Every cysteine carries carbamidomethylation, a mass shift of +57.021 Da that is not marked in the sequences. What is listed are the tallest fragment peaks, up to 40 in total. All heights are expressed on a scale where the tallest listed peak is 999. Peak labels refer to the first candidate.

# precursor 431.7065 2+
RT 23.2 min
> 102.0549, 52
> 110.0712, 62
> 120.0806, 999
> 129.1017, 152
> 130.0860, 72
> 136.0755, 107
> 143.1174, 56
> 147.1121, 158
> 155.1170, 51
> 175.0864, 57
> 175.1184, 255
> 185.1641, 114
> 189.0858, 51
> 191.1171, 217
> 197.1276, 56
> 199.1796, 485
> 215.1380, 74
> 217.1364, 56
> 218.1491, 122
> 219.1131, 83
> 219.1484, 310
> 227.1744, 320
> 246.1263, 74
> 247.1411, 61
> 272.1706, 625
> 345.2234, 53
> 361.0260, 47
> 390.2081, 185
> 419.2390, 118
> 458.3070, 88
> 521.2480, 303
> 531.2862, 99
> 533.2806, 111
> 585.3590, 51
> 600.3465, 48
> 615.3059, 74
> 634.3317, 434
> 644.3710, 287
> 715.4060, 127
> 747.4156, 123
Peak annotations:
102.0549	E immonium
120.0806	F immonium
175.1184	y1
419.2390	y3
533.2806	y4
Sequences that fit:
#1 (+42.01)-ASENPFR (95%)
Modifications: acetylation on the N-terminus
Chemical formula: C37H55N11O13
Calculated monoisotopic mass: 861.3981 Da
Mass error: +0.4 ppm
Backbone bonds with an ion: 3 of 6
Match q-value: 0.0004
Protein match: Aconitate hydratase 1 (ACO1, Q42560)
Position in protein: 2-8
Species: Arabidopsis thaliana
Residues the ladder does not order: A1-E3, P5-F6

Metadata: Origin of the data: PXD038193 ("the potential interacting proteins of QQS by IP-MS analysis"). The sample originates from Arabidopsis thaliana. Sample details: material: anthers; time: flower stage 12-15; genotype: QQS overexpression (35S:QQS-Flag); extract: anti-FLAG immunoprecipitation. Proteins were subjected to digestion with trypsin. The instrument in this experiment was LTQ; ions were fragmented by HCD.